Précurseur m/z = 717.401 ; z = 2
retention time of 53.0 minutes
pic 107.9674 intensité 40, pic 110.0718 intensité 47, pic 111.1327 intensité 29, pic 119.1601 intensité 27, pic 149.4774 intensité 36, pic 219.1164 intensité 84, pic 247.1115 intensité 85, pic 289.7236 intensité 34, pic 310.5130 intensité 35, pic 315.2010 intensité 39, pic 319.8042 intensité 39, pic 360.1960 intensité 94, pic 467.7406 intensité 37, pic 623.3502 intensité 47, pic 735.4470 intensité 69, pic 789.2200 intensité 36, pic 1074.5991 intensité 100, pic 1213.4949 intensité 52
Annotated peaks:
ion	m/z
y7	735.4470
y10 +PNQ	1074.5991
b2 +M(+15.99)V	247.1115
b3 +I	360.1960
a2	219.1164
Proposed sequence: M(+15.99)VIPNQPPLTATK(+8.01)
P(correct): 65%
Precursor neutral mass: 1432.787 Da

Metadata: The sample was prepared from Homo sapiens. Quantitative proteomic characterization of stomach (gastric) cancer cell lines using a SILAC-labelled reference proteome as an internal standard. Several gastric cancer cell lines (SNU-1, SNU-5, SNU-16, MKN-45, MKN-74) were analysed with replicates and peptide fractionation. Conditions of this sample: strain: SNU-1; material: cells; health: stomach cancer; fraction: fraction 7. Proteins were proteolysed with trypsin. The instrument was Q Exactive, and the fragmentation method was HCD.